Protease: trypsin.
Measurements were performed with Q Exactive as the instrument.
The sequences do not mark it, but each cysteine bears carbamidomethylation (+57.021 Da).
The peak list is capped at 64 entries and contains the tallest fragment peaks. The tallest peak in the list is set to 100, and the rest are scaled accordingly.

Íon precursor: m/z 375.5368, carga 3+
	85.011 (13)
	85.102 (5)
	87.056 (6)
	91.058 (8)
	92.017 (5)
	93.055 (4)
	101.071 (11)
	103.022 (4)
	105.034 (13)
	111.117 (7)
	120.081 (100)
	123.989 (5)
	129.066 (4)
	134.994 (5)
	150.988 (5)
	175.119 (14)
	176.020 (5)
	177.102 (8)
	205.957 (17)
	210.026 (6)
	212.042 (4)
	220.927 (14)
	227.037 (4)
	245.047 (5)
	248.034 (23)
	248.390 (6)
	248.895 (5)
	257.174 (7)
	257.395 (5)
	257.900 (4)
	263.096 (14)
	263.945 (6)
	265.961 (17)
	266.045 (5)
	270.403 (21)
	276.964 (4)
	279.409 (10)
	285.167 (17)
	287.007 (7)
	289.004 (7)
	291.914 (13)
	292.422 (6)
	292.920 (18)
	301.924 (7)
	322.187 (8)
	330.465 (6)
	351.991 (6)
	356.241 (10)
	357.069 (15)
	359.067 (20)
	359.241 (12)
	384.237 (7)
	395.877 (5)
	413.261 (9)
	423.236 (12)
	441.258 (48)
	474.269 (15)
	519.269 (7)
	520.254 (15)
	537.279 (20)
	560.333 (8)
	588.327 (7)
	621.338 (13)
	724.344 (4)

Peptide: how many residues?
It contains 10 residues.

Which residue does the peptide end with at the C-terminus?
Arginine (R).

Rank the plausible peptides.
1. RGAVGFNTFR [99%]

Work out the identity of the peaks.
| m/z | ion |
|---|---|
| 120.081 | immonium F |
| 441.258 | b5 |
| 537.279 | y4 |
| 285.167 | b3 |
| 520.254 | y4-NH3 |
| 175.119 | y1 |
| 423.236 | y3 |
| 356.241 | a4 |
| 413.261 | a5 |
| 560.333 | a6 |
| 322.187 | y2 |
| 519.269 | y4-H2O |
| 257.174 | a3 |
| 384.237 | b4 |
| 588.327 | b6 |
| 87.056 | immonium N |
| 724.344 | y6-NH3 |

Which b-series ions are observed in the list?
b3, b4, b5 and b6.

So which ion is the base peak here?
The signal at m/z 120.081 corresponds to immonium F, namely the immonium ion of phenylalanine.

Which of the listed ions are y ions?
y1, y2, y3 and y4.